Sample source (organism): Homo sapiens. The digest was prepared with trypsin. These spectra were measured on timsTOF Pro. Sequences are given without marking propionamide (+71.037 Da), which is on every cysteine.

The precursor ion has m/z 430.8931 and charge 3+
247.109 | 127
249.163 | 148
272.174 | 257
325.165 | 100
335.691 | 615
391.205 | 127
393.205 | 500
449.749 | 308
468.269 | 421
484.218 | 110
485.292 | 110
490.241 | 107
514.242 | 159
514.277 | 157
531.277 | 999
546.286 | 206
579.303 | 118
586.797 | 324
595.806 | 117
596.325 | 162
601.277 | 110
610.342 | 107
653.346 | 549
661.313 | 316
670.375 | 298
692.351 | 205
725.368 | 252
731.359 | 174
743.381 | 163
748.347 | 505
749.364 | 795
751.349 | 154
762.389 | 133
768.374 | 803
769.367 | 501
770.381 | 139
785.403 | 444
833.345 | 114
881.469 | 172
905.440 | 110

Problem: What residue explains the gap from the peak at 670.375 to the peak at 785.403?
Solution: The two peaks differ by 115.028; this matches aspartate (D), residue mass 115.027.

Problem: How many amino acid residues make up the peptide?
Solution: Residue count: 11.

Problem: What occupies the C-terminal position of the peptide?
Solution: Arginine, symbol R.

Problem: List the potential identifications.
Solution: TQYIDGQGRPR, probability 0.99

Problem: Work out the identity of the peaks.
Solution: 272.174 -> y2, 335.691 -> y6++, 393.205 -> y7++, 449.749 -> y8++, 468.269 -> y4-NH3, 485.292 -> y4, 531.277 -> y9++, 586.797 -> y10-NH3++, 596.325 -> y5-NH3, 653.346 -> y6-NH3, 670.375 -> y6, 768.374 -> y7-NH3, 785.403 -> y7, 881.469 -> y8-NH3

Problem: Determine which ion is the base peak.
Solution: The ion y9++ accounts for m/z 531.277: the last 9 residues (YIDGQGRPR), charge 2+.

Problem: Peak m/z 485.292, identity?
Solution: The peak at m/z 485.292 is y4: the last 4 residues (GRPR), charge 1+.

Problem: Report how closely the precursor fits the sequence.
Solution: Compared with the calculated m/z (430.8898), the error amounts to +7.6 ppm.